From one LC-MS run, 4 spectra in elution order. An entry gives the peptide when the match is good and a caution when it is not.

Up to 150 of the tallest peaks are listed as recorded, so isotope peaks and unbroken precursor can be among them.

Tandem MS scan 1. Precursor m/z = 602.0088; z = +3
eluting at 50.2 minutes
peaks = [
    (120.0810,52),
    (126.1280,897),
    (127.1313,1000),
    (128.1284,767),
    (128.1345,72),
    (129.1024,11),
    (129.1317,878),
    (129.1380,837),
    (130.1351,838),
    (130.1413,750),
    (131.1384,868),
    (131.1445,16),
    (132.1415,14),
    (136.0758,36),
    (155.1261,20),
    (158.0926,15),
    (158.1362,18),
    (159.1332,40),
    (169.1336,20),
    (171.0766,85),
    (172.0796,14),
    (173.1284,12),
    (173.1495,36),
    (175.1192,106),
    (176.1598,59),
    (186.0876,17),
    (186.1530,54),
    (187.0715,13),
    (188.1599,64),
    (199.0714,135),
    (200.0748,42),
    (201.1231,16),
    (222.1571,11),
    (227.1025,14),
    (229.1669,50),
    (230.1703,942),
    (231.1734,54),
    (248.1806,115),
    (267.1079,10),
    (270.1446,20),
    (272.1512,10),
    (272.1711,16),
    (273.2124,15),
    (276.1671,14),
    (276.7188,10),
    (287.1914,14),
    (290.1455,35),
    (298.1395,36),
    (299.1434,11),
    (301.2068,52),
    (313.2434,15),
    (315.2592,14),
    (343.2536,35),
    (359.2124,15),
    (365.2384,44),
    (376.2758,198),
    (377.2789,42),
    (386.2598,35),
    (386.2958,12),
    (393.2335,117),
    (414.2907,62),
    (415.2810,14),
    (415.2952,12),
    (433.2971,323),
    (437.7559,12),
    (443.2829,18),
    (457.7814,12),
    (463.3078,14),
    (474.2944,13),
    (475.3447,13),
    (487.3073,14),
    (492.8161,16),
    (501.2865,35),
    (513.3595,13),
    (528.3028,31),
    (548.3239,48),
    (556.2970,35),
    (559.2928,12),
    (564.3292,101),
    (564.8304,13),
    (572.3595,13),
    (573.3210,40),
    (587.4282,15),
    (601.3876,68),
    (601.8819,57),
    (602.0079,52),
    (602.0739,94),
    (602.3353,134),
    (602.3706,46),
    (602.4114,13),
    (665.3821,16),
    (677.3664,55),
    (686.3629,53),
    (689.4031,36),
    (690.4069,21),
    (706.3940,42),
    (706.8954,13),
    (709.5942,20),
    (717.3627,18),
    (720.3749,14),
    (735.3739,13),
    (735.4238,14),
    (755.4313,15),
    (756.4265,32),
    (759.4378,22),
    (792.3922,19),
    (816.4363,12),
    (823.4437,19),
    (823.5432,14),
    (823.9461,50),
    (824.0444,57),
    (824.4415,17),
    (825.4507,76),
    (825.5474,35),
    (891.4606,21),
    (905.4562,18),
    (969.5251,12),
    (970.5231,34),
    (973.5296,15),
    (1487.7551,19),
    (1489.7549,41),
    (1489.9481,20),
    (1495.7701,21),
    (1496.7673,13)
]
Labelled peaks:
m/z 376.28: y1
m/z 433.30: y2
m/z 548.32: y3
m/z 677.37: y4
m/z 792.39: y5
m/z 891.46: y6
m/z 706.39: y8^2
m/z 393.23: b1
m/z 556.30: b2
m/z 564.33: b5^2
m/z 686.36: b7^2
m/z 365.24: a1
m/z 528.30: a2
m/z 602.01: precursor^3
m/z 572.36: internal K[TMT6plex]VD
m/z 735.42: internal YK[TMT6plex]VD
m/z 136.08: imm(Y)
m/z 230.17: tag ion
m/z 126.13: reporter
m/z 127.13: reporter
m/z 128.13: reporter
m/z 128.13: reporter
m/z 129.13: reporter
m/z 129.14: reporter
m/z 130.14: reporter
m/z 130.14: reporter
m/z 131.14: reporter
m/z 131.14: reporter
m/z 132.14: reporter isotope
m/z 231.17: tag ion isotope
m/z 377.28: y1 isotope
m/z 564.83: b5^2 isotope
m/z 706.90: y8^2 isotope
Peptide: [TMT6plex]-YYK[TMT6plex]VDEN[Deamidated]GK[TMT6plex] (99%)
Theoretical neutral mass: 1803.0023 Da

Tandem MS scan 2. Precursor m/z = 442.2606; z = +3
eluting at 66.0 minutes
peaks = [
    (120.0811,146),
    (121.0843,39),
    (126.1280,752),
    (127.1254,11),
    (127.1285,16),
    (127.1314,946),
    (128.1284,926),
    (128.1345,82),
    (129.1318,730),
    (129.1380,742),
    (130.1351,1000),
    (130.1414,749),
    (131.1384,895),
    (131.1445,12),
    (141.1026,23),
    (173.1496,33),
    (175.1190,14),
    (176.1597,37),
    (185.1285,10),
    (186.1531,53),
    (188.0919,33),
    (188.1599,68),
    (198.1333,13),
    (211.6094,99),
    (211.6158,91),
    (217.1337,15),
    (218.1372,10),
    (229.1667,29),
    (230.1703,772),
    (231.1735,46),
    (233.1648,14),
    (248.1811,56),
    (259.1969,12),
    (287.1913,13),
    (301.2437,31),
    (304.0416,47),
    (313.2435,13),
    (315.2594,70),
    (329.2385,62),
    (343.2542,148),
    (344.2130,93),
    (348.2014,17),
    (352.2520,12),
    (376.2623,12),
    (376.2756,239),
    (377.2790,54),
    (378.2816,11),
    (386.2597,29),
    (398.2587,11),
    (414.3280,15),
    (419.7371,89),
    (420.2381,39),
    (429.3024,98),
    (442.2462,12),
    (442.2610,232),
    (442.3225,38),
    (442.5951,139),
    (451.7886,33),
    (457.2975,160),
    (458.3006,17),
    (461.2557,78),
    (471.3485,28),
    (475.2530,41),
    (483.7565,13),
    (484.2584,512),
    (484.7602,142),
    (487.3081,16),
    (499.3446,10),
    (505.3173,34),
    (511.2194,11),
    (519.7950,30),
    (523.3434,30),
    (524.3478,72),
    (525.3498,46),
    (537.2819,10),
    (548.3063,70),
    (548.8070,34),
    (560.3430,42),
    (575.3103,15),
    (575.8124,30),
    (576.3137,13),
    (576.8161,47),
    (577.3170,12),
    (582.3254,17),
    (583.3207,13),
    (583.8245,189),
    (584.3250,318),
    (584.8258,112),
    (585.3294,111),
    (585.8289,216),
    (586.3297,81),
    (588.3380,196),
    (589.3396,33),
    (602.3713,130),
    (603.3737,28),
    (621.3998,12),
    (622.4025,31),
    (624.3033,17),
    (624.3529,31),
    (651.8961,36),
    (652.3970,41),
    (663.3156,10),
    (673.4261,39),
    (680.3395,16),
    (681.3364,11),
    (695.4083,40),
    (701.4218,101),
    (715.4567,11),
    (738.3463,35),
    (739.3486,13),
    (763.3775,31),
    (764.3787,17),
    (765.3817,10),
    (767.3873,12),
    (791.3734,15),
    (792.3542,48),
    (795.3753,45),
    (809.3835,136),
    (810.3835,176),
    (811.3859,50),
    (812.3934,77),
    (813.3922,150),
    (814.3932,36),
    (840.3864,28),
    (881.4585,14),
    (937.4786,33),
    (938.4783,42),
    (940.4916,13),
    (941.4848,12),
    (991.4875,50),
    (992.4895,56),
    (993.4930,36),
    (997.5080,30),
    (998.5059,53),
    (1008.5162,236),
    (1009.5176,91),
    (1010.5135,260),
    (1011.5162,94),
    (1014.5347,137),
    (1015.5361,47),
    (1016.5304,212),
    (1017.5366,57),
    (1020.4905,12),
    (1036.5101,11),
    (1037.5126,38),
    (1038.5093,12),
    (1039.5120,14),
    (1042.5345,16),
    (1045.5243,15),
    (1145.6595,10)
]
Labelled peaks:
m/z 376.28: y1
m/z 624.35: y3
m/z 519.80: y7^2
m/z 287.19: b1
m/z 344.21: b2
m/z 457.30: b3
m/z 588.34: b4
m/z 701.42: b5
m/z 259.20: a1
m/z 429.30: a3
m/z 560.34: a4
m/z 673.43: a5
m/z 442.26: precursor^3
m/z 230.17: tag ion
m/z 126.13: reporter
m/z 127.13: reporter
m/z 127.13: reporter
m/z 127.13: reporter
m/z 128.13: reporter
m/z 128.13: reporter
m/z 129.13: reporter
m/z 129.14: reporter
m/z 130.14: reporter
m/z 130.14: reporter
m/z 131.14: reporter
m/z 131.14: reporter
m/z 231.17: tag ion isotope
m/z 377.28: y1 isotope
m/z 378.28: y1 2nd isotope
m/z 442.60: precursor^3 isotope
m/z 458.30: b3 isotope
m/z 589.34: b4 isotope
Peptide: [TMT6plex]-GGIMLPEK[TMT6plex] + a sodium ion in place of a proton (+21.982 Da) (site open) (40%)

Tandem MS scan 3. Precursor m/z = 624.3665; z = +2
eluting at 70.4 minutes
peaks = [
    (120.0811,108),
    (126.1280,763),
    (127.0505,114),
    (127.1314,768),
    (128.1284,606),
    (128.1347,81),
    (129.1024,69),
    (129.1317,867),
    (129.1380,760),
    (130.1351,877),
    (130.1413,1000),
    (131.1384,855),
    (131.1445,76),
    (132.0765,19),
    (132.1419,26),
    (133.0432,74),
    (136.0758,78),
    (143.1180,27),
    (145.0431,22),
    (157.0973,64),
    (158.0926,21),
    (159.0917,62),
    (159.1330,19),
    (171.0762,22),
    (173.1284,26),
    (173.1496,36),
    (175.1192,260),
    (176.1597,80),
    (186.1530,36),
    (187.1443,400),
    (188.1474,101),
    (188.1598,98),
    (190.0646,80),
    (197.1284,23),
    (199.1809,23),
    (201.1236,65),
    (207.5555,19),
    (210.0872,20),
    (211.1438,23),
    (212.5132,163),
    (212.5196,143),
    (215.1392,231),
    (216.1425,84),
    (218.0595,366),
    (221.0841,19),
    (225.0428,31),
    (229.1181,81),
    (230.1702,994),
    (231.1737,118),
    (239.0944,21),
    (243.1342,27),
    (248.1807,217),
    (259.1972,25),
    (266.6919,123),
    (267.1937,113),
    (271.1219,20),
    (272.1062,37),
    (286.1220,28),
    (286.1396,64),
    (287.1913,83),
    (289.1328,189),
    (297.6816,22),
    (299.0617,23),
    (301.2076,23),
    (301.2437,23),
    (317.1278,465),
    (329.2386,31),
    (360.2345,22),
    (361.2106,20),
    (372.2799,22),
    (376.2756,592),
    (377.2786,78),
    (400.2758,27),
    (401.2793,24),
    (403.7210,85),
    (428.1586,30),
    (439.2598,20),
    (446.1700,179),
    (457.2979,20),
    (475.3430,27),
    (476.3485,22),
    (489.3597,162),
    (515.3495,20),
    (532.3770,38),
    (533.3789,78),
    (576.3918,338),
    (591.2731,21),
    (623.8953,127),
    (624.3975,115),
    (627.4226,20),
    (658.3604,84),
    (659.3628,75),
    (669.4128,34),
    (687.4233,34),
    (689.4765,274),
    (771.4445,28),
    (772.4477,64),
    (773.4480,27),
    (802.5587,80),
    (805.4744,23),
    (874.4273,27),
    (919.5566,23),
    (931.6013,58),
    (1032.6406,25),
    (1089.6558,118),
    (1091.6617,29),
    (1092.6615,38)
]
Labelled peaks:
m/z 376.28: y1
m/z 489.36: y2
m/z 576.39: y3
m/z 689.48: y4
m/z 802.56: y5
m/z 931.60: y6
m/z 218.06: b2
m/z 317.13: b3
m/z 446.17: b4
m/z 457.30: y6-18^2
m/z 428.16: b4-18
m/z 133.04: a1
m/z 190.06: a2
m/z 289.13: a3
m/z 286.14: internal GVE
m/z 230.17: tag ion
m/z 126.13: reporter
m/z 127.13: reporter
m/z 128.13: reporter
m/z 128.13: reporter
m/z 129.13: reporter
m/z 129.14: reporter
m/z 130.14: reporter
m/z 130.14: reporter
m/z 131.14: reporter
m/z 131.14: reporter
m/z 132.14: reporter isotope
m/z 231.17: tag ion isotope
m/z 377.28: y1 isotope
Peptide: C[Carbamidomethyl]GVEIISLK[TMT6plex] (99%)
Theoretical neutral mass: 1246.7158 Da

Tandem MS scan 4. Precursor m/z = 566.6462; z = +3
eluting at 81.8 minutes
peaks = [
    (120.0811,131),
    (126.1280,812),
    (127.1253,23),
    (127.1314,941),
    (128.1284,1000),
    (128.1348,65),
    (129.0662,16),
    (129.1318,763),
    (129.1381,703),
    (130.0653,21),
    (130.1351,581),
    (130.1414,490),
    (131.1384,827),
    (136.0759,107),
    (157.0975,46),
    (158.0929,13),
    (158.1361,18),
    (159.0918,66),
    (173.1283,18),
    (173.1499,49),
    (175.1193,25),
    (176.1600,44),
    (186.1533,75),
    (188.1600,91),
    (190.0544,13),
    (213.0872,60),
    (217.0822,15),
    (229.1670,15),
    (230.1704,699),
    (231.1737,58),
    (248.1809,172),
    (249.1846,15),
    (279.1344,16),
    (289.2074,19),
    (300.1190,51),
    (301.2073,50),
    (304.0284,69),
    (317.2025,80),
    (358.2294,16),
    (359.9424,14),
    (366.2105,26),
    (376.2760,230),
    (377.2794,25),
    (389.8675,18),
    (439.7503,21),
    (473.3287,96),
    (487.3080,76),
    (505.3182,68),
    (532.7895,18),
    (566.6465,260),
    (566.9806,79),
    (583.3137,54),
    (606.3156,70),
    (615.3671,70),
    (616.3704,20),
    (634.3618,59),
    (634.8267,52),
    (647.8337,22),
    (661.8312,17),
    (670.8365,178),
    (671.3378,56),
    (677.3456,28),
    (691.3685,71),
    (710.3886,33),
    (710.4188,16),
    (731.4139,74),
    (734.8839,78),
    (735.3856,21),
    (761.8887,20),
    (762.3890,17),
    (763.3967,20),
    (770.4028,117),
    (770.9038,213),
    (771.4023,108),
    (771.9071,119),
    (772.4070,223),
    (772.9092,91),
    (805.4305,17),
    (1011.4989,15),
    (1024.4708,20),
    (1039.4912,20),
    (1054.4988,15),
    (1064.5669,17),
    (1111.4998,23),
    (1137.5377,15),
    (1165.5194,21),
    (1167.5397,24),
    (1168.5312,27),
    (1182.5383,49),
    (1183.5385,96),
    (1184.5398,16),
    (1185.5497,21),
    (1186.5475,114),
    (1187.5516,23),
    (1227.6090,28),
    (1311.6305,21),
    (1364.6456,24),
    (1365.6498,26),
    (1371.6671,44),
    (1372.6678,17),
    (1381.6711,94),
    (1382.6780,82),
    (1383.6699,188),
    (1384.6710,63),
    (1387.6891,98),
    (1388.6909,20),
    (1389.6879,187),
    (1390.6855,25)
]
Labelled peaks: no ion series assigned
Peptide: no peptide assigned

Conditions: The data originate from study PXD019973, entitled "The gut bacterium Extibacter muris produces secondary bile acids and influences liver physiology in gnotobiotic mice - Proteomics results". Sample organism: Mus musculus. Liver lysed in urea/CHAPS buffer, desalted, TMT-10-plex labelled; nano-UPLC (C18, 150 min gradient) on Q Exactive HF; search against mouse UniProt in ProteomeDiscoverer 2.2. Experimental condition: material: liver. Protease used: trypsin. Instrument: Q Exactive HF.